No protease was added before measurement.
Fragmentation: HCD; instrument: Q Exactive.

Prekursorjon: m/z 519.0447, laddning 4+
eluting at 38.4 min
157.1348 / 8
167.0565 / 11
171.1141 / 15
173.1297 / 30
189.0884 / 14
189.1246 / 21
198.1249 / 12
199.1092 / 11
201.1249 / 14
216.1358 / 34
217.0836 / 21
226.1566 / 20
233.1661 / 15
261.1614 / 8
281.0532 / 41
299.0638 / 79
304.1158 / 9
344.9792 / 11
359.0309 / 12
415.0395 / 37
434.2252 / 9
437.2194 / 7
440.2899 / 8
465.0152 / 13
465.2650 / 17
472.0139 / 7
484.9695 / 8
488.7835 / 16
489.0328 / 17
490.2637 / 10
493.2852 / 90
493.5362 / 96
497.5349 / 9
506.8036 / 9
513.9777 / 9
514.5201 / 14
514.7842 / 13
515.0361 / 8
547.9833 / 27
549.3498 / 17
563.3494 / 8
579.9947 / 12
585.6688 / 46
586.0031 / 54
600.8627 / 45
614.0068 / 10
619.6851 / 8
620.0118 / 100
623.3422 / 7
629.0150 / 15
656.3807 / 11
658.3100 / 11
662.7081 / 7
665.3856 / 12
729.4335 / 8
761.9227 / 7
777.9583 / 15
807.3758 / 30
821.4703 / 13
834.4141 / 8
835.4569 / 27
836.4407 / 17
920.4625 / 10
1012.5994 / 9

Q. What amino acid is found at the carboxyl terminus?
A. G (glycine).

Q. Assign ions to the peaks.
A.
y2 +IG: 189.1246
y10^2+: 600.8627
y11^2+ +E: 665.3856
y12^2+ +K: 729.4335
y13^2+ +P: 777.9583
y14^2+ +S: 821.4703
y14^3+: 547.9833
y16^3+ +SE: 620.0118
y17^3+ +K: 662.7081
b2 +SK: 216.1358
b8^2+: 437.2194
b15^3+: 579.9947
b16^3+ +F: 629.0150
y2-18: 171.1141
y11-18^2+: 656.3807
b2-18: 198.1249
b2-17: 199.1092
precursor-17^4+: 514.7842
int. SES: 304.1158
precursor-17^4+ isotope: 515.0361

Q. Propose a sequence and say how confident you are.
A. SKSESPKEPEQLRKLFIG
Certainty: near certain
Could also be: none close